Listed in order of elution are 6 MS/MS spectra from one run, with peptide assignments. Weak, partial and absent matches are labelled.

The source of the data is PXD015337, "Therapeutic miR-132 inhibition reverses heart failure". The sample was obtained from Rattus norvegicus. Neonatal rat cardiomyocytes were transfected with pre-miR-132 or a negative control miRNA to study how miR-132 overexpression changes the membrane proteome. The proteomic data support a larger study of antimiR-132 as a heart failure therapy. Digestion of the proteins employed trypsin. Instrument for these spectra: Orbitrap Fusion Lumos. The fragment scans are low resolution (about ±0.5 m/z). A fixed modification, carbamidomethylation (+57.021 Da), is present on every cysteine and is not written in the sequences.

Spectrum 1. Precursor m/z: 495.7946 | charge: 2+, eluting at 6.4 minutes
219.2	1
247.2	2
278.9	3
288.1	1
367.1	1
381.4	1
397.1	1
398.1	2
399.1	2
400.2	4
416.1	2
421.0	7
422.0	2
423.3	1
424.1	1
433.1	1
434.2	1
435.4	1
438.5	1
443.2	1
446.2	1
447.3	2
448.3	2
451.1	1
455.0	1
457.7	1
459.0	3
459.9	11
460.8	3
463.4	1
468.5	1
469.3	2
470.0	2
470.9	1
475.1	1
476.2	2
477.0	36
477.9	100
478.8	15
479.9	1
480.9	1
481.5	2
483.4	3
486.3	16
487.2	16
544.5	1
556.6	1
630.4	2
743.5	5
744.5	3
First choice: unknown

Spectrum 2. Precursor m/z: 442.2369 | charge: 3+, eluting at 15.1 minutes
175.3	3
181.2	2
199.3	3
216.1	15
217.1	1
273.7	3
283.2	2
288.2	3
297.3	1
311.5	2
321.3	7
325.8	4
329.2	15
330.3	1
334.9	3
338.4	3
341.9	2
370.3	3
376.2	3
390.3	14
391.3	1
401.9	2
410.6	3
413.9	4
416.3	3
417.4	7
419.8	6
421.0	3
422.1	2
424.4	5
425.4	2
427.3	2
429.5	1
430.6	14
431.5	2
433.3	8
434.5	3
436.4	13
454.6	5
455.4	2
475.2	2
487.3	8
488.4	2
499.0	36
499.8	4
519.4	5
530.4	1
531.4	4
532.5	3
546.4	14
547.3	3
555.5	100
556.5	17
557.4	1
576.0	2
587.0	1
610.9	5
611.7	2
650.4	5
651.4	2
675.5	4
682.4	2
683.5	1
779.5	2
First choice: SQLLGSAHEVQR (85%)
Residues the ladder does not order: S1-Q2, L4-G5, A7-H8, E9-Q11
Labelled peaks:
y1	175.3
b2	216.1
b3 or b7(2+)	329.2
y6(2+)	370.3
y7(2+)	413.9
y8-H2O(2+)	433.3
prec-H2O(3+)	436.4
y9(2+)	499.0
y4	531.4
y10-H2O(2+)	546.4
y10(2+)	555.5
b11(2+)	576.0

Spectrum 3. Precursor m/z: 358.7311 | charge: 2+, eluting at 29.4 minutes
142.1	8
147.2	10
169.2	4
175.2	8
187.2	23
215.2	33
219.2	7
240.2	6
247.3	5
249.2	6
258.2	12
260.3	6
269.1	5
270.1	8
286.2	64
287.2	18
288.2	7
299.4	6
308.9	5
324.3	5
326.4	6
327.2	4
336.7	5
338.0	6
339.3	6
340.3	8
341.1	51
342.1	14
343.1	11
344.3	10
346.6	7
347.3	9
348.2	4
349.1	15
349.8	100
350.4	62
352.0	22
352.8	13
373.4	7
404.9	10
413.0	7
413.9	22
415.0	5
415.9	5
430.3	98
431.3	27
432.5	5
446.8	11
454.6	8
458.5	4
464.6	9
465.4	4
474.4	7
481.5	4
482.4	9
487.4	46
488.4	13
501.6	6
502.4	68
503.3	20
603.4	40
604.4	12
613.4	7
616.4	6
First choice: unidentified

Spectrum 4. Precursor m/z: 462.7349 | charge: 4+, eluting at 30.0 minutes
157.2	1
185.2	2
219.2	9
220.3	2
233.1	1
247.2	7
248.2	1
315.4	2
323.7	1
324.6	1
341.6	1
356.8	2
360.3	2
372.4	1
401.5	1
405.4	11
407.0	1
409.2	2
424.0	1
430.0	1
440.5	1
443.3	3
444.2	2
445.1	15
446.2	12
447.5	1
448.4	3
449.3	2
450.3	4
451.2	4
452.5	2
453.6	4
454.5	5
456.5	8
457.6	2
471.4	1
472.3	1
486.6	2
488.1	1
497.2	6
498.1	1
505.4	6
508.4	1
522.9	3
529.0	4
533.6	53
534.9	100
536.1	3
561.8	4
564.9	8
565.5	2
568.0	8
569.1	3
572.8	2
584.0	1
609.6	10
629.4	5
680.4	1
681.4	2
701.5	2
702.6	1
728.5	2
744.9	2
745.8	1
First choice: unknown

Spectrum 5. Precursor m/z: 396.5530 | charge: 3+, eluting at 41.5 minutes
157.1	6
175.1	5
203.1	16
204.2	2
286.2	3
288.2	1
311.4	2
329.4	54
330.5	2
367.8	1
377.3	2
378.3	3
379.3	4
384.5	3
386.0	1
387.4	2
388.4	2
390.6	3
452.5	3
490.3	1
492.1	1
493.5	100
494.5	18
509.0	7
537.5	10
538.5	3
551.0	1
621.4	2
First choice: NCRLNNKLR (75%)
Labelled peaks:
y1-H2O	157.1
y1	175.1
b5(2+)	329.4
y6(2+)	379.3
prec-H2O(3+)	390.6
y8(2+)	537.5

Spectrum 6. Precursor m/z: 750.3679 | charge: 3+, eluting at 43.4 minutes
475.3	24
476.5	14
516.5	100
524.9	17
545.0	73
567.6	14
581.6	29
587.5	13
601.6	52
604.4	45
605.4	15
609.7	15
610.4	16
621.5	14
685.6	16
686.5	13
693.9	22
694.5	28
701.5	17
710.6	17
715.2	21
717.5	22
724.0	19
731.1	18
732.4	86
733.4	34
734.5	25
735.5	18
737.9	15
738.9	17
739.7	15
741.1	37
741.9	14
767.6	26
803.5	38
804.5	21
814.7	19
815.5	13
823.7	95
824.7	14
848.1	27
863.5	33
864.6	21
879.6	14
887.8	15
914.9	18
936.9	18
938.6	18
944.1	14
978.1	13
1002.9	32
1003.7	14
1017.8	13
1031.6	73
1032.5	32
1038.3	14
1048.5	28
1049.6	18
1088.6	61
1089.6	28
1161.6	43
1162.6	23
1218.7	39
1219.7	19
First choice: unknown